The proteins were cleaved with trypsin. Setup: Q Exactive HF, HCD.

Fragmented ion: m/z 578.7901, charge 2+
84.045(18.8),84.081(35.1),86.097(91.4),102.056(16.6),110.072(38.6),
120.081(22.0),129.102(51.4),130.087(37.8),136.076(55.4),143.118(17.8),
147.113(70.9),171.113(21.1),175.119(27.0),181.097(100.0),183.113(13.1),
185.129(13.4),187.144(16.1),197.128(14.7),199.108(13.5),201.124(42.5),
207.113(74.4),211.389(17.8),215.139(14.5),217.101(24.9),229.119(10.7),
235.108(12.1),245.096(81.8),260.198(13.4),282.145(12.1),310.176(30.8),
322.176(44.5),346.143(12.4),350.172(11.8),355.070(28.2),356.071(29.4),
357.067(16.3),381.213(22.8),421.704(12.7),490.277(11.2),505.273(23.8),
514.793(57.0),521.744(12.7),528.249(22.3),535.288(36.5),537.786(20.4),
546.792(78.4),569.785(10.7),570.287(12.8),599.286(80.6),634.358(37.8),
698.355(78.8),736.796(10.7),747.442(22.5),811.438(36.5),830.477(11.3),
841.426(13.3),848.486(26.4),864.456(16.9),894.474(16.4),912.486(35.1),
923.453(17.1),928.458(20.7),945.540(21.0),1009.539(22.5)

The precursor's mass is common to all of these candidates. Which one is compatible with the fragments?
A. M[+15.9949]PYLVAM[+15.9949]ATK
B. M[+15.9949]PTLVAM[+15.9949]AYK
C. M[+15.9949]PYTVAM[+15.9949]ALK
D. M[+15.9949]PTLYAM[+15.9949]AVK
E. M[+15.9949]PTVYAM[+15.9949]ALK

B

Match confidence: very high
Interpreted peaks: 181.097 -> b2-CH4SO | 86.097 -> imm L/I | 245.096 -> b2 | 599.286 -> y5 | 698.355 -> y6 | 546.792 -> precursor-CH4SO++ | 147.113 -> y1 | 136.076 -> imm Y | 129.102 -> y1-H2O | 130.087 -> y1-NH3 | 634.358 -> y6-CH4SO | 535.288 -> y5-CH4SO | 811.438 -> y7 | 84.081 -> imm K-NH3 | 912.486 -> y8 | 310.176 -> y2 | 848.486 -> y8-CH4SO | 217.101 -> a2 | 505.273 -> y9++ | 381.213 -> y3 | 1009.539 -> y9 | 747.442 -> y7-CH4SO | 528.249 -> y4 | 945.540 -> y9-CH4SO | 894.474 -> y8-H2O | 570.287 -> precursor-H2O++ 13C | 346.143 -> b3 | 282.145 -> b3-CH4SO | 569.785 -> precursor-H2O++